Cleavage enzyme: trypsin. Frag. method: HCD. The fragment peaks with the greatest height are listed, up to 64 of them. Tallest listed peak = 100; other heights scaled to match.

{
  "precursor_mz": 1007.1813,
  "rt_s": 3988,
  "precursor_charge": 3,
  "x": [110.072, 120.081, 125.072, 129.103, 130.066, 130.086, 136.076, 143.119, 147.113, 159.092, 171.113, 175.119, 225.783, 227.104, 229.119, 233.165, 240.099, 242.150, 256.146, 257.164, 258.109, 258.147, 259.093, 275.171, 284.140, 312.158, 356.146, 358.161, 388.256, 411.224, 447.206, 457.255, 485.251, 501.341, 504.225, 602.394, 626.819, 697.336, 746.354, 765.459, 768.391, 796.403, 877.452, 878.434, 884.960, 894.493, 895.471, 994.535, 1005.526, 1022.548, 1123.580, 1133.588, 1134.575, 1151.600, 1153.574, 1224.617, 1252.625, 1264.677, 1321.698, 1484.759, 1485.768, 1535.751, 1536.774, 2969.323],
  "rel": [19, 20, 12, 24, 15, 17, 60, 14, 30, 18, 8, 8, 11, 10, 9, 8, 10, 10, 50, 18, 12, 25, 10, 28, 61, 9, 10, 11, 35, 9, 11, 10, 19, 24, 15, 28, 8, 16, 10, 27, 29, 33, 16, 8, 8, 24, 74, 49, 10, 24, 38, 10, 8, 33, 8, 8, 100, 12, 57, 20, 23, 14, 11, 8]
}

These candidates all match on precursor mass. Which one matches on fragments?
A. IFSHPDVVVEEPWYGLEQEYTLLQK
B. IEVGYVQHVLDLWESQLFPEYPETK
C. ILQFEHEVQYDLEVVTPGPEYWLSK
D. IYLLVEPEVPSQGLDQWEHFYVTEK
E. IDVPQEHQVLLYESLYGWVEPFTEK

Select A (IFSHPDVVVEEPWYGLEQEYTLLQK). Count the b and y ions that match: 23 for A, 4 for B, 2 for C, 2 for D and 2 for E.

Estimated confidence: 90%
Fragment assignments:
| m/z | ion |
|---|---|
| 110.072 | Imm-H |
| 120.081 | Imm-F |
| 129.103 | y1-H2O |
| 130.086 | y1-NH3 |
| 136.076 | Imm-Y |
| 143.119 | int GL-CO |
| 147.113 | y1 |
| 159.092 | Imm-W |
| 171.113 | int GL |
| 227.104 | int EP |
| 229.119 | int VE |
| 233.165 | a2 |
| 240.099 | int EQ-H2O |
| 242.150 | int LQ |
| 256.146 | int PW-CO |
| 258.109 | int EQ |
| 258.147 | y2-NH3 |
| 259.093 | int EE |
| 275.171 | y2 |
| 284.140 | int PW |
| 312.158 | int PDV |
| 356.146 | int EEP |
| 358.161 | int VEE |
| 388.256 | y3 |
| 411.224 | int PDVV |
| 447.206 | int PWY |
| 457.255 | a4 |
| 485.251 | b4 |
| 501.341 | y4 |
| 504.225 | int PWYG |
| 602.394 | y5 |
| 626.819 | b11(2+) |
| 697.336 | b6 |
| 746.354 | int PWYGLE |
| 765.459 | y6 |
| 768.391 | b13(2+) |
| 796.403 | b7 |
| 877.452 | b8-H2O |
| 878.434 | b15(2+) |
| 894.493 | y7 |
| 895.471 | b8 |
| 994.535 | b9 |
| 1005.526 | y8-NH3 |
| 1022.548 | y8 |
| 1123.580 | b10 |
| 1133.588 | y9-H2O |
| 1134.575 | y9-NH3 |
| 1151.600 | y9 |
| 1153.574 | y19-NH3(2+) |
| 1252.625 | b11 |
| 1264.677 | y10 |
| 1321.698 | y11 |
| 1484.759 | y12 |
| 1485.768 | y12 isotope |
| 1535.751 | b13 |